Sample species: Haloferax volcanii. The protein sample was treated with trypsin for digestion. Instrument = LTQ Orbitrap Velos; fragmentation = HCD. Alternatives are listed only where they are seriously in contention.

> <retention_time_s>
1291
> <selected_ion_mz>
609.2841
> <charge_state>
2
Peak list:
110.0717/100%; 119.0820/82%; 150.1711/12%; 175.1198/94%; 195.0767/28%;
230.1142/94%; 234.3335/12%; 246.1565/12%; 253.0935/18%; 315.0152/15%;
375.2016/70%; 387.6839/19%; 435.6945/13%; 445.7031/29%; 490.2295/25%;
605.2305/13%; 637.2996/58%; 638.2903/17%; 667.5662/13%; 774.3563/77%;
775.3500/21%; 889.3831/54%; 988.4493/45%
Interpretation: TQVDHFDAER - 0.90
Formula: C51H76N16O19 | Theoretical neutral mass: 1216.5473 Da | Share of listed intensity explained: 71% | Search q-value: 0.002 | Measured neutral mass: 1216.554 Da
Ion assignments: 175.1198: y1, 375.2016: y3, 490.2295: y4, 637.2996: y5, 774.3563: y6, 387.6839: y6(2+), 889.3831: y7, 988.4493: y8, 230.1142: b2, 253.0935: internal DH, 110.0717: imm. H